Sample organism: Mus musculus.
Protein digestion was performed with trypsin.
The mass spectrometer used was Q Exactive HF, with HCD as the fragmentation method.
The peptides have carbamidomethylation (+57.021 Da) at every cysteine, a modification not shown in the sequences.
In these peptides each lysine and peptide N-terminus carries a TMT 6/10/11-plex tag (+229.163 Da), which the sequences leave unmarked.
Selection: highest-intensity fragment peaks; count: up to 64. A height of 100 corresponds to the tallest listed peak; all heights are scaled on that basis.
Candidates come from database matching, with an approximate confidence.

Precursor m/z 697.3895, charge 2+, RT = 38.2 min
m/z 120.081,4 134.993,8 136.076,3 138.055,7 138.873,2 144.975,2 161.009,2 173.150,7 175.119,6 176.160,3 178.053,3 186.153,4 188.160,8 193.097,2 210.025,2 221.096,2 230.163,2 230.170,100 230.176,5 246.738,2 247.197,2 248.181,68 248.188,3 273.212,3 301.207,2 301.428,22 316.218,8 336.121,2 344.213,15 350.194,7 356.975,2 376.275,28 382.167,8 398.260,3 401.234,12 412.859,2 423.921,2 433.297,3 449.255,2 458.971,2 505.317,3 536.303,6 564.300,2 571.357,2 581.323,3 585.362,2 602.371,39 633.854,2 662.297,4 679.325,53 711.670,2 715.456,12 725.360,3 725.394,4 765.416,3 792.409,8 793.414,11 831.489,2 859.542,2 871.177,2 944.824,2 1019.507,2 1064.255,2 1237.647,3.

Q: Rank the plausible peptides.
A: NGYDLPEK - very strong

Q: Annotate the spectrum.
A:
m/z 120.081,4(unassigned) 134.993,8(unassigned) 136.076,3(immonium Y) 138.055,7(unassigned) 138.873,2(unassigned) 144.975,2(unassigned) 161.009,2(unassigned) 173.150,7(unassigned) 175.119,6(unassigned) 176.160,3(unassigned) 178.053,3(unassigned) 186.153,4(unassigned) 188.160,8(unassigned) 193.097,2(unassigned) 210.025,2(unassigned) 221.096,2(unassigned) 230.163,2(unassigned) 230.170,100(intact tag) 230.176,5(unassigned) 246.738,2(unassigned) 247.197,2(unassigned) 248.181,68(unassigned) 248.188,3(unassigned) 273.212,3(unassigned) 301.207,2(unassigned) 301.428,22(unassigned) 316.218,8(a1) 336.121,2(int GYD) 344.213,15(b1) 350.194,7(unassigned) 356.975,2(unassigned) 376.275,28(y1) 382.167,8(unassigned) 398.260,3(unassigned) 401.234,12(b2) 412.859,2(unassigned) 423.921,2(unassigned) 433.297,3(unassigned) 449.255,2(unassigned) 458.971,2(unassigned) 505.317,3(y2) 536.303,6(a3) 564.300,2(b3) 571.357,2(unassigned) 581.323,3(unassigned) 585.362,2(unassigned) 602.371,39(y3) 633.854,2(unassigned) 662.297,4(b4-17) 679.325,53(b4) 711.670,2(unassigned) 715.456,12(y4) 725.360,3(unassigned) 725.394,4(unassigned) 765.416,3(unassigned) 792.409,8(b5) 793.414,11(unassigned) 831.489,2(unassigned) 859.542,2(unassigned) 871.177,2(unassigned) 944.824,2(unassigned) 1019.507,2(unassigned) 1064.255,2(unassigned) 1237.647,3(unassigned).

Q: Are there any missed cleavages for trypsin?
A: No, none.

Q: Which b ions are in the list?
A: b1, b2, b3, b4 and b5.

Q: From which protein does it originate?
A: RalBP1-associated Eps domain-containing protein 1 (Reps1, O54916), residues 355 to 362.

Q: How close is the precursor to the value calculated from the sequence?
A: The mass error is -0.7 ppm, as the calculated m/z is 697.3900.